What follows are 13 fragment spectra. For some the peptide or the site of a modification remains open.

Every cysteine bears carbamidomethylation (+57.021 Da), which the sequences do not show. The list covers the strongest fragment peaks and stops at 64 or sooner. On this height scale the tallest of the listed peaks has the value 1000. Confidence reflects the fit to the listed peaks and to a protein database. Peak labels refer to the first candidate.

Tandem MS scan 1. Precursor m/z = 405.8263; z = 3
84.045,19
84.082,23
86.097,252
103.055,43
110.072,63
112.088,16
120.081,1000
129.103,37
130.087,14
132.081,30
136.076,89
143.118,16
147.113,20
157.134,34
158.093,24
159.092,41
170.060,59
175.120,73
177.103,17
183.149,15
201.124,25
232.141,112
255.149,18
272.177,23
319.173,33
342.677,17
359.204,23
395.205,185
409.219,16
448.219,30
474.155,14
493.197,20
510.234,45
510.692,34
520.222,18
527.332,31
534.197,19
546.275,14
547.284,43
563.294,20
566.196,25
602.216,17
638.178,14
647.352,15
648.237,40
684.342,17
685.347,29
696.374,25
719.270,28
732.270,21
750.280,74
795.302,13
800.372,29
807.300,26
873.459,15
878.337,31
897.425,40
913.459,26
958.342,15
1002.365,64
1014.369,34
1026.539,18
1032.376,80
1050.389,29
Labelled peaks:
* 175.120 = y(1)
* 232.141 = y(2)
* 395.205 = y(3)
* 534.197 = y(4)
* 158.093 = y(1)-NH3
* 750.280 = y(6)-H2O
* 807.300 = y(7)-H2O
* 878.337 = y(8)-H2O
* 1050.389 = y(10)-H2O
* 177.103 = a(2)
* 112.088 = R-NH3 immonium
* 120.081 = F immonium
* 136.076 = Y immonium
Sequences that fit: {"FGDAGSFDYGR + an aluminium ion in place of three protons (+23.958 Da) (site open)": "40%"}

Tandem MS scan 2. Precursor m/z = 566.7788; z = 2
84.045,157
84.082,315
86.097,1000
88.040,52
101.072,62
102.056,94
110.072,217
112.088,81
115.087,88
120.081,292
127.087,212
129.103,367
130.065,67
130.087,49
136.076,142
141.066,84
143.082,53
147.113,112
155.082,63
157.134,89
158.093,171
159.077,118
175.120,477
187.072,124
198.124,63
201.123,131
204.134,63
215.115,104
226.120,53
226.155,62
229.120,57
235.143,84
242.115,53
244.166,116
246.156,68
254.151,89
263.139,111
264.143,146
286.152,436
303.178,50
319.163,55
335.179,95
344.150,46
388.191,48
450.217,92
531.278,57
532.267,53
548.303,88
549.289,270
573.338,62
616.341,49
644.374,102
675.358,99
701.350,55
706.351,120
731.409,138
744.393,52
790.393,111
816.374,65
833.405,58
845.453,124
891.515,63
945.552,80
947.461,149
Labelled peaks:
* 147.113 = y(1)
* 204.134 = y(2)
* 319.163 = y(3)
* 833.405 = y(7)
* 187.072 = b(2)
* 129.103 = y(1)-H2O
* 130.087 = y(1)-NH3
* 701.350 = y(6)-NH3
* 816.374 = y(7)-NH3
* 159.077 = a(2)
* 84.082 = K-NH3 immonium
* 86.097 = L/I immonium
* 88.040 = D immonium
Sequences that fit: {"ADLDDIK(+43.01)DGK": "70%"}

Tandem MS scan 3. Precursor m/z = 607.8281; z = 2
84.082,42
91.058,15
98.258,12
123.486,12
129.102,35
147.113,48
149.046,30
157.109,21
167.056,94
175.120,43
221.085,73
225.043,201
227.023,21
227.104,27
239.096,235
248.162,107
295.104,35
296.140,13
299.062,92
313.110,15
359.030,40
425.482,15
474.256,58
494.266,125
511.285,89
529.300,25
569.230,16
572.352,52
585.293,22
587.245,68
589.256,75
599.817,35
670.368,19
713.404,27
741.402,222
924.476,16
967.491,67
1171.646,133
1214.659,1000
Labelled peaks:
* 147.113 = y(1)
* 248.162 = y(2)
* 474.256 = y(4)
* 670.368 = b(6)
* 741.402 = b(7)
* 967.491 = b(9)
* 129.102 = y(1)-H2O
* 713.404 = a(7)
* 1214.659 = precursor
* 84.082 = K-NH3 immonium
Sequences that fit: {"RK(+43.01)PSSAAPETK": "35%"}

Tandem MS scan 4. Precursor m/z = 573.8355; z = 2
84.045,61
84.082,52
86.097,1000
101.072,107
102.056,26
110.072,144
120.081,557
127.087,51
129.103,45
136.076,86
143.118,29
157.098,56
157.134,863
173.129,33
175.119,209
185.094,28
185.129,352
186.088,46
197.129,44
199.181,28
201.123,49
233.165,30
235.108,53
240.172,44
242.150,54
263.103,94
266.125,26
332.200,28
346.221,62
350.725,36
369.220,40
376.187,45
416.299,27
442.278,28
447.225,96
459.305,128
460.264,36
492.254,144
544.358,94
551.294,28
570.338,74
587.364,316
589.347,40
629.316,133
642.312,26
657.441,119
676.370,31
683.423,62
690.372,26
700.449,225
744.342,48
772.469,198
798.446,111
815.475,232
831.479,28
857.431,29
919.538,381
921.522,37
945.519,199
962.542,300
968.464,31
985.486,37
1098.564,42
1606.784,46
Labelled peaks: nothing assigned
Sequences that fit: none found

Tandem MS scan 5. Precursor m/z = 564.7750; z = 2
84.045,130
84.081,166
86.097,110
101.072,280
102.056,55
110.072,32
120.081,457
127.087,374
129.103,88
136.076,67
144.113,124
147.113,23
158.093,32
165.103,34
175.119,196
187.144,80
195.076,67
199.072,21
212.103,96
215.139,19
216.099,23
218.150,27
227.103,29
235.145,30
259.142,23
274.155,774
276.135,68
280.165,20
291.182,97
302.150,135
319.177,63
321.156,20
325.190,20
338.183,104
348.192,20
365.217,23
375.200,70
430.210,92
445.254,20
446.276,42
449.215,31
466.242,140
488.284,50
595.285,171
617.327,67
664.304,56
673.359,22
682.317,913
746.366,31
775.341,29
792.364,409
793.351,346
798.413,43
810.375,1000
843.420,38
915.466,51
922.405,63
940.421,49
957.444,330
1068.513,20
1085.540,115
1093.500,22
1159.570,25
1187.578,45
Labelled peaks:
* 175.119 = y(1)
* 338.183 = y(2)
* 466.242 = y(3)
* 595.285 = y(4)
* 682.317 = y(5)
* 810.375 = y(6)
* 957.444 = y(7)
* 319.177 = b(2)
* 158.093 = y(1)-NH3
* 321.156 = y(2)-NH3
* 449.215 = y(3)-NH3
* 664.304 = y(5)-H2O
* 792.364 = y(6)-H2O
* 793.351 = y(6)-NH3
* 940.421 = y(7)-NH3
* 302.150 = b(2)-NH3
* 430.210 = b(3)-NH3
* 144.113 = a(1)
* 291.182 = a(2)
* 216.099 = int. QS
* 276.135 = int. FQ
* 84.045 = E-H2O immonium
* 101.072 = Q immonium
* 102.056 = E immonium
* 120.081 = F immonium
* 136.076 = Y immonium
Sequences that fit: {"K(+43.01)FQSEQYR": "85%"}
Modifications: carbamylation on K1 | Intensity explained: 66% | Bonds covered: 7 of 7 | Species: Enterobacter cloacae | Order not shown by the fragments: none

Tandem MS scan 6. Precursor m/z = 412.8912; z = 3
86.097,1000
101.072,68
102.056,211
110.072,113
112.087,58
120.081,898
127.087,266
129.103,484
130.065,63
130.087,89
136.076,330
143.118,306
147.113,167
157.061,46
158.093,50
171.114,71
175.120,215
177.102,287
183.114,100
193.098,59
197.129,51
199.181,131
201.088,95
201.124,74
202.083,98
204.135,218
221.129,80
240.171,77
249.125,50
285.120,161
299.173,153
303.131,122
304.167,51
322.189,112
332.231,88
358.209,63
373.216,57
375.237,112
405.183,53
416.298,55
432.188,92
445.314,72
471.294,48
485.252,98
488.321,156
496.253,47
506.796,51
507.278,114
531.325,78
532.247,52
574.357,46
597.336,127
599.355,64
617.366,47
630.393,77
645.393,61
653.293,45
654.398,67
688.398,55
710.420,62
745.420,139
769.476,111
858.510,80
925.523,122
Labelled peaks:
* 147.113 = y(1)
* 204.135 = y(2)
* 375.237 = y(3)
* 488.321 = y(4)
* 617.366 = y(5)
* 688.398 = y(6)
* 202.083 = b(2)
* 303.131 = b(3)
* 129.103 = y(1)-H2O
* 130.087 = y(1)-NH3
* 358.209 = y(3)-NH3
* 471.294 = y(4)-NH3
* 599.355 = y(5)-H2O
* 285.120 = b(3)-H2O
* 432.188 = b(4)-H2O
* 532.247 = b(5)-NH3
* 86.097 = L/I immonium
* 102.056 = E immonium
* 120.081 = F immonium
Sequences that fit: {"SNTFVAELK(+43.01)GK": "90%"}
Modifications: carbamylation on K9 | Intensity explained: 48% | Bonds covered: 8 of 10 | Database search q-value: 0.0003 | Species: Enterobacter cloacae | Order not shown by the fragments: S1-N2, F4-V5

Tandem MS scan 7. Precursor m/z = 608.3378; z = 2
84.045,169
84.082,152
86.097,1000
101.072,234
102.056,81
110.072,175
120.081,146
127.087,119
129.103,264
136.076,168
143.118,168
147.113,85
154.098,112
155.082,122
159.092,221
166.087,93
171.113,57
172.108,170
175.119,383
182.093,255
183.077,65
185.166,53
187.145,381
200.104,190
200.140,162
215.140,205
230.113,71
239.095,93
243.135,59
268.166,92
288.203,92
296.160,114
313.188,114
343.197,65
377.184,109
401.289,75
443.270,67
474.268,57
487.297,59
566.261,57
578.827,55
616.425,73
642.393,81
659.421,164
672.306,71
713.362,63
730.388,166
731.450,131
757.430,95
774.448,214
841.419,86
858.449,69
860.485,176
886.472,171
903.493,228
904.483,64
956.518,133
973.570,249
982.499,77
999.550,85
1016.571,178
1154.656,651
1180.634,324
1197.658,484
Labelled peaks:
* 175.119 = y(1)
* 288.203 = y(2)
* 401.289 = y(3)
* 659.421 = y(5)
* 774.448 = y(6)
* 903.493 = y(7)
* 1016.571 = y(8)
* 200.104 = b(2)
* 313.188 = b(3)
* 642.393 = y(5)-NH3
* 886.472 = y(7)-NH3
* 999.550 = y(8)-NH3
* 182.093 = b(2)-H2O
* 183.077 = b(2)-NH3
* 296.160 = b(3)-NH3
* 101.072 = a(1)
* 172.108 = a(2)
* 84.045 = E-H2O immonium
* 86.097 = L/I immonium
* 102.056 = E immonium
Sequences that fit: {"QAIEDSK(+43.01)LIR": "90%"}
Modifications: carbamylation on K7 | Intensity explained: 39% | Bonds covered: 7 of 9 | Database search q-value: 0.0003 | Order not shown by the fragments: Q1-A2, S6-K7

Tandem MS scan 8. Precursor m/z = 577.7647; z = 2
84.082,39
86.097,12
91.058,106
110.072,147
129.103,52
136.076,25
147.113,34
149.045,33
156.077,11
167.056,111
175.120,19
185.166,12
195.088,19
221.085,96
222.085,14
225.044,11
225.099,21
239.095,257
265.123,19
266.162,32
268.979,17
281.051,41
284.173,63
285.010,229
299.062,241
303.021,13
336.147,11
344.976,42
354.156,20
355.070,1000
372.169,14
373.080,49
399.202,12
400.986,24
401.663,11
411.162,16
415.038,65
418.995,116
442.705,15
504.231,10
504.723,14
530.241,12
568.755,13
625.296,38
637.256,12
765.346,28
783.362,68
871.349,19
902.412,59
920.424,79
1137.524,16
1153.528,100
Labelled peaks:
* 147.113 = y(1)
* 284.173 = y(2)
* 399.202 = y(3)
* 625.296 = y(5)
* 783.362 = y(7)
* 920.424 = y(8)
* 504.231 = y(9)(2+)
* 372.169 = b(3)
* 530.241 = b(5)
* 871.349 = b(8)
* 129.103 = y(1)-H2O
* 266.162 = y(2)-H2O
* 765.346 = y(7)-H2O
* 902.412 = y(8)-H2O
* 354.156 = b(3)-H2O
* 568.755 = precursor-H2O(2+)
* 84.082 = K-NH3 immonium
* 110.072 = H immonium
Sequences that fit: {"FSHGTPEDHK": "99%"}
Modifications: none | Intensity explained: 21% | Bonds covered: 7 of 9 | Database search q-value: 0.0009 | Order not shown by the fragments: G4-T5, P6-E7

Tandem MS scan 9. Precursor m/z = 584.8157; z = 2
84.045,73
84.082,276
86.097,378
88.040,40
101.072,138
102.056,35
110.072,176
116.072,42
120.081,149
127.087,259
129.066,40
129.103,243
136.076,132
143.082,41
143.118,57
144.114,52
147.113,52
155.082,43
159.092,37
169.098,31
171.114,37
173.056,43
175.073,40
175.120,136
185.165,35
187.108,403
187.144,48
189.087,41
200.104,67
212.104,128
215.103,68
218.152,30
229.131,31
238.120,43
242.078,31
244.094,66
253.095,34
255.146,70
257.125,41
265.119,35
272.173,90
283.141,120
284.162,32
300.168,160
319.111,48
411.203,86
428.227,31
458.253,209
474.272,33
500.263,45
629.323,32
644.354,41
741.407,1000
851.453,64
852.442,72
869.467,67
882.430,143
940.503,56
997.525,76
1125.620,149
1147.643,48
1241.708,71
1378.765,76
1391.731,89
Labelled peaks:
* 175.120 = y(1)
* 458.253 = y(3)
* 644.354 = y(5)
* 741.407 = y(6)
* 869.467 = y(7)
* 940.503 = y(8)
* 997.525 = y(9)
* 229.131 = b(2)
* 300.168 = b(3)
* 428.227 = b(4)
* 851.453 = y(7)-H2O
* 852.442 = y(7)-NH3
* 212.104 = b(2)-NH3
* 283.141 = b(3)-NH3
* 411.203 = b(4)-NH3
* 144.114 = a(1)
* 272.173 = a(3)
* 257.125 = int. GAQ
* 284.162 = int. PSV
* 84.045 = Q-NH3 immonium
* 101.072 = Q immonium
* 159.092 = W immonium
Sequences that fit: {"K(+43.01)GAQPSVPWR": "85%"}
Modifications: carbamylation on K1 | Intensity explained: 42% | Bonds covered: 7 of 9 | Order not shown by the fragments: S6-V7, P8-W9

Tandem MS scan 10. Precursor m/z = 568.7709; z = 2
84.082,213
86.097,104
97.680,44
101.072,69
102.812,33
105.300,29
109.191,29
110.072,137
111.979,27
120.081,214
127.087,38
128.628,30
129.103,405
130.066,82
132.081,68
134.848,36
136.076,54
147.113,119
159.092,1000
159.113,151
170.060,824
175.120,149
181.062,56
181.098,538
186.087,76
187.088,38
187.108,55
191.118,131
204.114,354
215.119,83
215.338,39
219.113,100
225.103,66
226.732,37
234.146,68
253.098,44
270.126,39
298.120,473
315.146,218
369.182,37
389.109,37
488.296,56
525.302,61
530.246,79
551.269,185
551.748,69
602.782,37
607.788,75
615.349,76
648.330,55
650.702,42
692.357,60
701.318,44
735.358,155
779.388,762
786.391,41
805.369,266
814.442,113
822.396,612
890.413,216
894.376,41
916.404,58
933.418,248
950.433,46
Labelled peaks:
* 147.113 = y(1)
* 234.146 = y(2)
* 648.330 = y(6)
* 735.358 = y(7)
* 822.396 = y(8)
* 315.146 = b(2)
* 129.103 = y(1)-H2O
* 805.369 = y(8)-NH3
* 933.418 = y(9)-NH3
* 298.120 = b(2)-NH3
* 84.082 = K-NH3 immonium
* 101.072 = Q immonium
* 159.092 = W immonium
Sequences that fit: {"WQSSGGEK(+43.01)SK": "85%"}
Modifications: carbamylation on K8 | Intensity explained: 40% | Bonds covered: 5 of 9 | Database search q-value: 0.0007 | Order not shown by the fragments: W1-Q2, G5-K8

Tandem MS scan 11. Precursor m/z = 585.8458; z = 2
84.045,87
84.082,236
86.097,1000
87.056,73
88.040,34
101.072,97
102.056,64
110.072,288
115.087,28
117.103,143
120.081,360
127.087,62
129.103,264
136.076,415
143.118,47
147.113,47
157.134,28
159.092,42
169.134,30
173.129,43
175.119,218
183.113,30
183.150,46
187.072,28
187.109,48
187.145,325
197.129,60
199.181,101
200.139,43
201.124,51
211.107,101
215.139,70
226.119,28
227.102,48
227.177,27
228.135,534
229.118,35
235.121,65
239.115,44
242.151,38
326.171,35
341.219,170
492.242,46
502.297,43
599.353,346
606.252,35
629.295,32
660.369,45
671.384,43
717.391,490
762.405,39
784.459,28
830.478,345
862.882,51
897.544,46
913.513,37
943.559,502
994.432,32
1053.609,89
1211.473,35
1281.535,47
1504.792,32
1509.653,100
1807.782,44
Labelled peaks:
* 175.119 = y(1)
* 660.369 = y(6)
* 717.391 = y(7)
* 830.478 = y(8)
* 943.559 = y(9)
* 228.135 = b(2)
* 341.219 = b(3)
* 1053.609 = y(10)-H2O
* 211.107 = b(2)-NH3
* 200.139 = a(2)
* 173.129 = int. SI-CO
* 183.113 = int. SI-H2O
* 199.181 = int. LL-CO
* 201.124 = int. SI
* 227.177 = int. LL
* 242.151 = int. QL
* 84.045 = Q-NH3 immonium
* 86.097 = L/I immonium
* 101.072 = Q immonium
Sequences that fit: {"VQLLGS(+27.99)GSILR": "45%", "VQLLGSGS(+27.99)ILR": "40%"}
The doubt is over which residue is modified.

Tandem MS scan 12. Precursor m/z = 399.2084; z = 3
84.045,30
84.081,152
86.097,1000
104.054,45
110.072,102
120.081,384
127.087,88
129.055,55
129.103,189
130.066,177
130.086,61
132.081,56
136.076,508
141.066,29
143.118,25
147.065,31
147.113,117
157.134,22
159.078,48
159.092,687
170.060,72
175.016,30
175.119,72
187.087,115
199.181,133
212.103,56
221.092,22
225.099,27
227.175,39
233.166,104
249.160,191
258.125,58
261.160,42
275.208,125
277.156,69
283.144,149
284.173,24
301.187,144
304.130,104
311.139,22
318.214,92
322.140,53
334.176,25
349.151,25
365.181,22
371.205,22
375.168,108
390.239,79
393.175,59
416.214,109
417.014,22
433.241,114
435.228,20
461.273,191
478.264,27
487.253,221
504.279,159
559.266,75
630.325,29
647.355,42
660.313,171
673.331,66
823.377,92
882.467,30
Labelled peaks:
* 147.113 = y(1)
* 318.214 = y(2)
* 433.241 = y(3)
* 504.279 = y(4)
* 277.156 = b(2)
* 334.176 = b(3)
* 435.228 = b(4)
* 129.103 = y(1)-H2O
* 130.086 = y(1)-NH3
* 301.187 = y(2)-NH3
* 416.214 = y(3)-NH3
* 487.253 = y(4)-NH3
* 673.331 = y(5)-NH3
* 249.160 = a(2)
* 141.066 = int. GT-H2O
* 159.078 = int. GT
* 221.092 = int. YG
* 258.125 = int. AW
* 304.130 = int. YGT-H2O
* 322.140 = int. YGT
* 393.175 = int. YGTA
* 84.081 = K-NH3 immonium
* 86.097 = L/I immonium
* 136.076 = Y immonium
* 159.092 = W immonium
Sequences that fit: {"IYGTAWADK(+43.01)K": "90%"}
Modifications: carbamylation on K9 | Intensity explained: 59% | Bonds covered: 7 of 9 | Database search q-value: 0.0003 | Species: Enterobacter cloacae | Order not shown by the fragments: I1-Y2, A5-W6

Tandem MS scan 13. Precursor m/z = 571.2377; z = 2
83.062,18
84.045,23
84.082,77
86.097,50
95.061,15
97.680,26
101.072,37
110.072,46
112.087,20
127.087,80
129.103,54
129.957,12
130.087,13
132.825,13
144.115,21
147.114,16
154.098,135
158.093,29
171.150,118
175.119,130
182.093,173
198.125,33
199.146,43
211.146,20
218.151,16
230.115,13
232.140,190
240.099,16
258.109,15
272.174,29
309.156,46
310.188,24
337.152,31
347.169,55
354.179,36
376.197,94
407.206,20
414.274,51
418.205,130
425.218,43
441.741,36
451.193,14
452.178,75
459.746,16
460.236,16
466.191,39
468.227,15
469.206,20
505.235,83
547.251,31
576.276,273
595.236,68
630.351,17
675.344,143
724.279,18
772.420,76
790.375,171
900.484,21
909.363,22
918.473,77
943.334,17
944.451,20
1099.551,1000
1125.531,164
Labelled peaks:
* 175.119 = y(1)
* 232.140 = y(2)
* 347.169 = y(3)
* 418.205 = y(4)
* 547.251 = y(5)
* 943.334 = y(8)
* 199.146 = b(2)
* 466.191 = b(4)
* 595.236 = b(5)
* 724.279 = b(6)
* 158.093 = y(1)-NH3
* 171.150 = a(2)
* 84.045 = E-H2O immonium
* 101.072 = Q immonium
* 112.087 = R-NH3 immonium
Sequences that fit: {"VVDQEEADGR with an aluminium ion in place of three protons (+23.958 Da) (unlocalised)": "90%"}

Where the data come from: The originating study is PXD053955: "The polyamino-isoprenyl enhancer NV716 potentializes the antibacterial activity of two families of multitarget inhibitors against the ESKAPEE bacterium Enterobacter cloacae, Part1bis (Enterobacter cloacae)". The sample originates from Enterobacter cloacae. The proteins underwent trypsin digestion. Mass spectrometer used: Q Exactive Plus. Peaks come from MaxQuant's processed lists, in which most multiply charged fragments are given as 1+.